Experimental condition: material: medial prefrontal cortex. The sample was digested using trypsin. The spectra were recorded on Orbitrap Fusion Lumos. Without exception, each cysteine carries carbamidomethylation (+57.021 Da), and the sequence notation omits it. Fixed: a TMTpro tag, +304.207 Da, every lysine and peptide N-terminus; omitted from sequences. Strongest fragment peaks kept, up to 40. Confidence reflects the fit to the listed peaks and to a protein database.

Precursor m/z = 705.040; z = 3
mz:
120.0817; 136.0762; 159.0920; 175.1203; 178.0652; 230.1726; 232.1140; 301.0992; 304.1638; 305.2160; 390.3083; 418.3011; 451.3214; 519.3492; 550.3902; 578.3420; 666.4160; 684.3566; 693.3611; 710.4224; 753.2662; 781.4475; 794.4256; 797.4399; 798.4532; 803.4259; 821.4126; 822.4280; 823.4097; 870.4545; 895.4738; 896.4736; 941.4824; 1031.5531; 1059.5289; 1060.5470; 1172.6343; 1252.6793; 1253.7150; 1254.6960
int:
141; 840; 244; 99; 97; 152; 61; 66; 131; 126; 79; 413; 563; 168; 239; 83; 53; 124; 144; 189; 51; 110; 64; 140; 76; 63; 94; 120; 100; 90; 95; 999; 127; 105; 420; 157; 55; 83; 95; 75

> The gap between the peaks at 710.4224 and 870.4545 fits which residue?
Here the gap is 160.0321, a match for cysteine (C) with carbamidomethylation with its residue mass of 160.0306.

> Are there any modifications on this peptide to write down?
No reportable modification.

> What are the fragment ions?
{"451.3214": "y1 +K", "550.3902": "y2 +V", "710.4224": "y3 +C", "870.4545": "y4 +C", "941.4824": "y5 +A", "418.3011": "b1 +I", "519.3492": "b2 +T", "666.4160": "b3 +F", "781.4475": "b4 +D", "896.4736": "b5 +D", "1059.5289": "b6 +Y", "1172.6343": "b7 +I", "390.3083": "a1", "120.0817": "Imm-F", "136.0762": "Imm-Y", "305.2160": "tag ion"}

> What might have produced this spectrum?
#1 ITFDDYIACCVK, 99%